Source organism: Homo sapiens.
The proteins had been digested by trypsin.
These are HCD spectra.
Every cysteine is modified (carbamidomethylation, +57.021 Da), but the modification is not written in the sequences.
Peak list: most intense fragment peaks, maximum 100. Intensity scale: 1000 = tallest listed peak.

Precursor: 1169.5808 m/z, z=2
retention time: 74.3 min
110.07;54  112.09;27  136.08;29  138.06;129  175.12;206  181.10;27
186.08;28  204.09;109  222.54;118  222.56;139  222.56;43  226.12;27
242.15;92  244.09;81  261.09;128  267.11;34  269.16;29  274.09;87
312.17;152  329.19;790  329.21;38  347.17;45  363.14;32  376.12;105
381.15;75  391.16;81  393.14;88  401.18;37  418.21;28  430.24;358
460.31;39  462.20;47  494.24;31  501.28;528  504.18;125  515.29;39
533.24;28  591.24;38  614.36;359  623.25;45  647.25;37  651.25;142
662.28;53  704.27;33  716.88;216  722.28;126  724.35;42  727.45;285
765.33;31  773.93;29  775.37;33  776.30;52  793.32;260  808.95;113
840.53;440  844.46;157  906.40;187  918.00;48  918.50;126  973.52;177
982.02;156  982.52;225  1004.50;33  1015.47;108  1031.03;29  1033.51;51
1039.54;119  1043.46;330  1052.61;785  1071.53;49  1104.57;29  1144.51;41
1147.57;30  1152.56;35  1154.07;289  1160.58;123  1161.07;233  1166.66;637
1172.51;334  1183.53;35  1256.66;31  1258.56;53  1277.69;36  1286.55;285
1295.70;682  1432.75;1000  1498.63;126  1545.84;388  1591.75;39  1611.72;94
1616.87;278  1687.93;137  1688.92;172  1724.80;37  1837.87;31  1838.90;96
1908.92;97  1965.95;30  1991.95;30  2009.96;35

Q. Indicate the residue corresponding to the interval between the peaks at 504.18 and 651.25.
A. The observed gap, 147.07, agrees with the residue mass of phenylalanine (F), 147.07.

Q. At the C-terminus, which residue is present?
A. R, that is, arginine.

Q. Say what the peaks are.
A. {"175.12": "y(1) +R", "329.19": "y(3) +PG", "430.24": "y(4) +T", "501.28": "y(5) +A", "614.36": "y(6) +I", "727.45": "y(7) +I", "840.53": "y(8) +I", "1052.61": "y(10) +PD", "1166.66": "y(11) +N", "1295.70": "y(12) +E", "1432.75": "y(13) +H", "716.88": "y(13)++", "1545.84": "y(14) +L", "1616.87": "y(15) +A", "808.95": "y(15)++", "1687.93": "y(16) +A", "844.46": "y(16)++", "918.00": "y(17)++ +F", "982.02": "y(18)++ +Q", "1039.54": "y(19)++ +D", "261.09": "b(2) +ME", "376.12": "b(3) +D", "504.18": "b(4) +Q", "651.25": "b(5) +F", "722.28": "b(6) +A", "793.32": "b(7) +A", "906.40": "b(8) +L", "1043.46": "b(9) +H", "1172.51": "b(10) +E", "1286.55": "b(11) +N", "1498.63": "b(13) +PD", "1611.72": "b(14) +I", "1724.80": "b(15) +I", "1837.87": "b(16) +I", "1908.92": "b(17) +A", "2009.96": "b(18) +T", "312.17": "y(3)-NH3", "1277.69": "y(12)-H2O", "973.52": "y(18)-NH3++", "1031.03": "y(19)-NH3++", "704.27": "b(6)-H2O", "776.30": "b(7)-NH3", "1991.95": "b(18)-H2O", "623.25": "a(5)", "765.33": "a(7)", "1015.47": "a(9)", "1144.51": "a(10)", "1258.56": "a(11)", "1160.58": "precursor-H2O++", "1161.07": "precursor-NH3++", "244.09": "internal DQ", "267.11": "internal HE", "347.17": "internal QFA", "363.14": "internal HEN-H2O", "381.15": "internal HEN", "391.16": "internal DQF", "418.21": "internal QFAA", "462.20": "internal DQFA", "494.24": "internal LHEN", "110.07": "imm H", "112.09": "imm R-NH3", "982.52": "y(18)++ isotope", "1688.92": "y(16) isotope"}

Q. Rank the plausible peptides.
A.
1. MEDQFAALHENPDIIIATPGR [0.99]

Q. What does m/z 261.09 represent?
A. At m/z 261.09 the ion is b(2), which denotes the first 2 residues (ME), charge 1+.